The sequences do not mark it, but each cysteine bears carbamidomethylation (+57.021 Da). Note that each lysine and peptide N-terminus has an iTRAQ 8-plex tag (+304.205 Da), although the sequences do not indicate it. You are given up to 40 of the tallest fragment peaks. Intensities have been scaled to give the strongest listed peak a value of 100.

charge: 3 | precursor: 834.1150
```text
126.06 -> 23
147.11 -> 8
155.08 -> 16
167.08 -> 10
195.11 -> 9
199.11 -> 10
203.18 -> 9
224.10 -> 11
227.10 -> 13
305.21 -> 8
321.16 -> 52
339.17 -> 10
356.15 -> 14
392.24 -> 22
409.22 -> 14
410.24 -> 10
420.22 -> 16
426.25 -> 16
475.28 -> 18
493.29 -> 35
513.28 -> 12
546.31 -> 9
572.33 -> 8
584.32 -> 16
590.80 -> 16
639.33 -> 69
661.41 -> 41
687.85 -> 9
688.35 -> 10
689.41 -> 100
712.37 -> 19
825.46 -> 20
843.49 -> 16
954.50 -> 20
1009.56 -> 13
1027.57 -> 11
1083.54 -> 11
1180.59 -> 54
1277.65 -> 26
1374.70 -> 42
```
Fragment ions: 426.25 is y4, 513.28 is y5 +S, 584.32 is y6 +A, 712.37 is y7 +Q, 825.46 is y8 +L, 954.50 is y9 +E, 1083.54 is y10 +E, 1180.59 is y11 +P, 590.80 is y11 2+, 1277.65 is y12 +P, 639.33 is y12 2+, 1374.70 is y13 +P, 687.85 is y13 2+, 493.29 is b2 +ST, 689.41 is b4 +PV, 843.49 is b6 +PG, 1027.57 is b8 +PS, 409.22 is y4-NH3, 475.28 is b2-H2O, 572.33 is b3-H2O, 1009.56 is b8-H2O, 661.41 is a4, 155.08 is PG internal, 195.11 is PP internal, 199.11 is TP internal, 227.10 is PE internal, 339.17 is PGPS internal, 356.15 is PEE internal, 688.35 is y13 2+ isotope
First choice: STPVPGPSVPPPEELQASPGPR
How sure: 0.99
Formula: C104[13C]7H178N29[15N]O35 | Precursor error: -1.8 ppm | Intensity explained: 79% | Organism: Capra hircus | Measured neutral mass: 2499.323 Da

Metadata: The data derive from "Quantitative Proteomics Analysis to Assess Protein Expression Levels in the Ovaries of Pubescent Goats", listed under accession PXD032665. The origin of the sample is Capra hircus. Sample conditions: strain: Anhui white goat; material: ovary; itraq mix: prepubertal and pubertal ovaries. The protease used was trypsin. The measurements were made on Q Exactive HF.